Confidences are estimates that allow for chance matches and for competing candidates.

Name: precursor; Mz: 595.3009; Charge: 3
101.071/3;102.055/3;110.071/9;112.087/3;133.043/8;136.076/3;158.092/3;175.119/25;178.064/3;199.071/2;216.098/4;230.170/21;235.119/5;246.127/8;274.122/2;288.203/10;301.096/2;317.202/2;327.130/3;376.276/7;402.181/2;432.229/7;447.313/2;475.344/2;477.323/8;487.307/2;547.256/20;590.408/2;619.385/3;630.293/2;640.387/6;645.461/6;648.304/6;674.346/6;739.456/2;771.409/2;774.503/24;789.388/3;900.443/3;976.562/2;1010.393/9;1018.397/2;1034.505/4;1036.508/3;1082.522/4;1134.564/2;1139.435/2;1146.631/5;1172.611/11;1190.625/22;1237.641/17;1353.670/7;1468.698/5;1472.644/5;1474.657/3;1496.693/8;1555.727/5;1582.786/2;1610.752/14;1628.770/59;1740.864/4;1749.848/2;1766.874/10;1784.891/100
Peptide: [TMT6plex]-SDDTC[Carbamidomethyl]SDEK[TMT6plex]IR
Posterior probability: 99%
Modifications: a TMT 6/10/11-plex tag on the N-terminus, carbamidomethylation on C5 and a TMT 6/10/11-plex tag on K9
Elemental formula: C66[13C]8H124N18[15N]2O28S
Calculated mass: 1782.8824 Da
Intensity explained: 34%
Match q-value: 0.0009
Taxon: Homo sapiens
Observed mass: 1782.881 Da
Peptide ends: one end was not made by the enzyme
Order taken from the database: S6-D7
Peak annotations:
101.071/3 n/a;102.055/3 immonium E;110.071/9 n/a;112.087/3 immonium R-17;133.043/8 immonium C(cam);136.076/3 n/a;158.092/3 y1-17;175.119/25 y1;178.064/3 n/a;199.071/2 n/a;216.098/4 n/a;230.170/21 tag ion;235.119/5 n/a;246.127/8 n/a;274.122/2 n/a;288.203/10 y2;301.096/2 n/a;317.202/2 b1;327.130/3 n/a;376.276/7 n/a;402.181/2 n/a;432.229/7 b2;447.313/2 n/a;475.344/2 n/a;477.323/8 n/a;487.307/2 n/a;547.256/20 b3;590.408/2 n/a;619.385/3 n/a;630.293/2 b4-18;640.387/6 n/a;645.461/6 y3;648.304/6 b4;674.346/6 n/a;739.456/2 n/a;771.409/2 n/a;774.503/24 y4;789.388/3 n/a;900.443/3 n/a;976.562/2 y6;1010.393/9 b7;1018.397/2 n/a;1034.505/4 n/a;1036.508/3 n/a;1082.522/4 n/a;1134.564/2 n/a;1139.435/2 b8;1146.631/5 n/a;1172.611/11 n/a;1190.625/22 n/a;1237.641/17 y8;1353.670/7 n/a;1468.698/5 a9;1472.644/5 n/a;1474.657/3 n/a;1496.693/8 b9;1555.727/5 n/a;1582.786/2 n/a;1610.752/14 n/a;1628.770/59 n/a;1740.864/4 n/a;1749.848/2 n/a;1766.874/10 n/a;1784.891/100 n/a

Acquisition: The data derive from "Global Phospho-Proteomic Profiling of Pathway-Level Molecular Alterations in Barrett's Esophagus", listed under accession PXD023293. organism=Homo sapiens. Experimental condition: material: esophageal biopsy; multiplexed: Barrett's esophagus, paired adjacent normal and non-Barrett's control biopsies. The enzyme used for digestion was trypsin. Which instrument? Q Exactive HF-X. Fragment m/z values are singly charged equivalents where a charge could be assigned, and as recorded otherwise.